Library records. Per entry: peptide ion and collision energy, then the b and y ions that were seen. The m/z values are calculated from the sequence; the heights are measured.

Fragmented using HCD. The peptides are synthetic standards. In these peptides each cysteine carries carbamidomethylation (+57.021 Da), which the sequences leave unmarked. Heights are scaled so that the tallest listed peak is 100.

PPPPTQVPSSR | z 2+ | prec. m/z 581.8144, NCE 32
175.119 2 y1
195.113 11 b2
436.235 12 y8^2+
446.236 7 y4
484.762 100 y9^2+
533.288 64 y10^2+
545.304 3 y5
673.363 3 y6
717.393 2 b7
774.410 4 y7
871.463 18 y8
968.516 40 y9
1065.569 6 y10

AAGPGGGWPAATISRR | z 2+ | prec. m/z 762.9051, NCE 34
143.081 7 b2
175.119 100 y1
200.103 8 b3
354.177 7 b5
411.199 8 b6
418.252 8 y3
436.259 36 y8^2+
468.220 15 b7
529.299 26 y9^2+
557.809 12 y10^2+
654.299 22 b8
663.357 57 y13^2+
691.868 80 y14^2+
727.387 19 y15^2+
871.511 49 y8
1114.612 10 y10
1350.691 24 b15

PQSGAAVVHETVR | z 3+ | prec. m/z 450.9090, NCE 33
175.119 31 y1
226.119 47 b2
313.151 9 b3
321.172 63 y5^2+
370.172 7 b4
370.706 22 y6^2+
375.235 20 y3
420.240 13 y7^2+
424.225 5 b9^2+
441.209 8 b5
455.759 16 y8^2+
491.277 9 y9^2+
504.278 55 y4
512.246 22 b6
519.788 15 y10^2+
563.304 57 y11^2+
611.315 22 b7
627.333 11 y12^2+
641.337 100 y5
710.383 6 b8
740.405 64 y6
839.473 23 y7
910.510 12 y8
1038.569 5 y10

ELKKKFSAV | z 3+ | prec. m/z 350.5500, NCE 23
118.086 100 y1
189.123 7 y2
243.134 3 b2
340.211 1 y6^2+
387.747 1 b6^2+
404.258 10 y7^2+
431.263 9 b7^2+
460.800 10 y8^2+
466.782 87 b8^2+
551.319 2 y5
679.414 2 y6

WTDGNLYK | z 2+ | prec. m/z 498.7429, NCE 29
147.113 27 y1
288.134 12 b2
310.176 43 y2
423.260 9 y3
537.303 3 y4
594.325 36 y5
687.310 1 b6
709.352 88 y6
810.399 100 y7

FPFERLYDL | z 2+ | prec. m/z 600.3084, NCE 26
132.102 10 y1
245.128 12 b2
247.129 12 y2
526.774 100 y8^2+
534.761 21 b8^2+
679.377 9 y5
808.420 15 y6
953.488 9 b7
955.488 43 y7
1052.541 21 y8

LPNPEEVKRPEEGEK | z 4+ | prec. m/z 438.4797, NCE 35
147.113 46 y1
211.144 8 b2
325.187 3 b3
333.177 9 y3
357.865 4 y9^3+
400.879 3 y10^3+
422.712 5 y7^2+
462.219 10 y4
476.244 50 y12^3+
486.759 17 y8^2+
514.258 9 y13^3+
536.293 12 y9^2+
546.609 9 y14^3+
600.815 22 y10^2+
665.336 15 y11^2+
688.315 8 y6
713.862 100 y12^2+
770.884 20 y13^2+
779.393 5 b7
844.416 5 y7
972.511 4 y8
1200.622 4 y10

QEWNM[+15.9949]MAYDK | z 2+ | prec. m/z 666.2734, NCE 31
147.113 73 y1
258.108 33 b2
262.140 93 y2
425.203 100 y3
496.240 79 y4
627.281 55 y5
774.316 45 y6
888.359 72 y7
1074.438 58 y8

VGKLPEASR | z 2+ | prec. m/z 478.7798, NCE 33
157.097 1 b2
175.119 3 y1
262.151 1 y2
280.145 4 y5^2+
285.192 11 b3
333.188 6 y3
336.687 1 y6^2+
391.724 1 b8^2+
398.276 30 b4
400.735 4 y7^2+
429.246 7 y8^2+
462.231 2 y4
495.329 1 b5
559.283 100 y5
624.372 1 b6
672.367 25 y6
782.441 1 b8
800.462 2 y7
857.484 4 y8